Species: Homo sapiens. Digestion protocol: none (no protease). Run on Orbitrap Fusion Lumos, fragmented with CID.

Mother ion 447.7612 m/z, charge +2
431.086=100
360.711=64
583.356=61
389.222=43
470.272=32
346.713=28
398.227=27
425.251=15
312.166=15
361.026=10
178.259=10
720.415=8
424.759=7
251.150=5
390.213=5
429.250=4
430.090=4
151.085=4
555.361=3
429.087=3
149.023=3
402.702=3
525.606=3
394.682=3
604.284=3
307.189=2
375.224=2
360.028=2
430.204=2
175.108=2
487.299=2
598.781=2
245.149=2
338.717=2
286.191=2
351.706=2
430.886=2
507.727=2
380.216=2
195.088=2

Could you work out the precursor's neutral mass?
It is 893.508 Da, since (m/z − 1.00728) × 2 gives that value.

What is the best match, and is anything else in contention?
RLAEIHGV
Match confidence: very high, 99%

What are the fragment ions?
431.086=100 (unassigned)
360.711=64 (b(6)++)
583.356=61 (b(5))
389.222=43 (b(7)++)
470.272=32 (b(4))
346.713=28 (unassigned)
398.227=27 (unassigned)
425.251=15 (y(4))
312.166=15 (y(3))
361.026=10 (unassigned)
178.259=10 (unassigned)
720.415=8 (b(6))
424.759=7 (unassigned)
251.150=5 (int(IH))
390.213=5 (unassigned)
429.250=4 (unassigned)
430.090=4 (unassigned)
151.085=4 (unassigned)
555.361=3 (a(5))
429.087=3 (unassigned)
149.023=3 (unassigned)
402.702=3 (unassigned)
525.606=3 (unassigned)
394.682=3 (unassigned)
604.284=3 (unassigned)
307.189=2 (unassigned)
375.224=2 (unassigned)
360.028=2 (unassigned)
430.204=2 (unassigned)
175.108=2 (y(2))
487.299=2 (unassigned)
598.781=2 (unassigned)
245.149=2 (unassigned)
338.717=2 (unassigned)
286.191=2 (unassigned)
351.706=2 (b(6)-H2O++)
430.886=2 (unassigned)
507.727=2 (unassigned)
380.216=2 (b(7)-H2O++)
195.088=2 (int(HG))

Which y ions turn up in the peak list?
y2, y3 and y4.

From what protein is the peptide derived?
Dihydropyrimidinase-related protein 4 (DPYSL4, O14531), residues 487 to 494.